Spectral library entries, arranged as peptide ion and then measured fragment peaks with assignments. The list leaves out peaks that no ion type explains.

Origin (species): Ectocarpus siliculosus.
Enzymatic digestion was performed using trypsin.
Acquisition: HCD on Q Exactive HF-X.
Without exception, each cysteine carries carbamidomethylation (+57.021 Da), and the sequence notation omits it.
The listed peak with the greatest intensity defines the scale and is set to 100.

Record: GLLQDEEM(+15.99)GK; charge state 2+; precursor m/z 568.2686
  86.0971 [100%] <imm. L/I>
  143.1182 [42%] <a2>
  129.1027 [35%] <y1-H2O>
  171.1131 [34%] <b2>
  724.2816 [32%] <y6>
  147.1130 [19%] <y1>
  242.1499 [18%] <internal LQ>
  852.3403 [17%] <y7>
  84.0815 [17%] <imm. K-NH3>
  835.3132 [17%] <y7-NH3>
  130.0867 [11%] <y1-NH3>
  101.0717 [11%] <imm. Q>
  417.6677 [10%] <y7-H2O++>
  965.4258 [9%] <y8>
  102.0554 [9%] <imm. E>
  284.1984 [9%] <b3>
  204.1348 [9%] <y2>
  788.3394 [9%] <y7-CH4SO>
  84.0451 [8%] <imm. E-H2O>
  609.2520 [8%] <y5>
  351.1688 [8%] <y3>
  901.4274 [7%] <y8-CH4SO>
  834.3260 [6%] <y7-H2O>
  426.6730 [6%] <y7++>
  480.2095 [6%] <y4>
  559.2628 [5%] <precursor-H2O++>
  483.2231 [5%] <y8++>
  545.2540 [4%] <y5-CH4SO>
Confidence: secure